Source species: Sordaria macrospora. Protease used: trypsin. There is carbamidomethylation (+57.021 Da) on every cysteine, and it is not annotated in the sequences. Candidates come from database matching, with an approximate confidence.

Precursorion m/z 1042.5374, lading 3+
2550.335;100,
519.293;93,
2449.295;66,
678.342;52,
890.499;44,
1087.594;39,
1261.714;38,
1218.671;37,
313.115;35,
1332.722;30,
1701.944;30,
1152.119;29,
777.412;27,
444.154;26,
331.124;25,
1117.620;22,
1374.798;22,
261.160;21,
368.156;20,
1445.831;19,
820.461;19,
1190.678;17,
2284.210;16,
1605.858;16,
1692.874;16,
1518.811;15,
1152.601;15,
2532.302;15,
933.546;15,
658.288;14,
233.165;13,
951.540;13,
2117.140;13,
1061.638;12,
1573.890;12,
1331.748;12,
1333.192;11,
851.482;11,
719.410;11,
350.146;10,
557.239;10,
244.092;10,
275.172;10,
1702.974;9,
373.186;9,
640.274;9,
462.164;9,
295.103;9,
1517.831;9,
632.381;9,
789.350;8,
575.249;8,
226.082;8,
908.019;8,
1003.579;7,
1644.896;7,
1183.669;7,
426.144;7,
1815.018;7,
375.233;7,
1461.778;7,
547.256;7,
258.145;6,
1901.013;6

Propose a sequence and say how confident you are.
1. ENSMLTFEGSQSLGAQAIAEKLTSLPFQK - 0.99

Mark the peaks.
226.082 -> b2-H2O, 244.092 -> b2, 258.145 -> y2-NH3, 275.172 -> y2, 313.115 -> b3-H2O, 331.124 -> b3, 373.186 -> internal PFQ, 444.154 -> b4-H2O, 462.164 -> b4, 519.293 -> y4, 547.256 -> a5, 557.239 -> b5-H2O, 575.249 -> b5, 632.381 -> y5, 658.288 -> b6-H2O, 719.410 -> y6, 820.461 -> y7, 851.482 -> y16++, 908.019 -> y17++, 933.546 -> y8, 951.540 -> y18++, 1061.638 -> y9, 1087.594 -> y21++, 1152.119 -> y22++, 1190.678 -> y10, 1261.714 -> y11, 1332.722 -> y25++, 1374.798 -> y12, 1445.831 -> y13, 1573.890 -> y14, 1701.944 -> y16, 1815.018 -> y17, 2117.140 -> y20
Likely interfering peptide: FLMSSGELTNILVSTDVTR, 2+, precursor 1042.04. Ions: 261.160 -> b2, 375.233 -> y3, 678.342 -> y6, 777.412 -> y7, 890.499 -> y8, 1003.579 -> y9, 1117.620 -> y10, 1218.671 -> y11, 1331.748 -> y12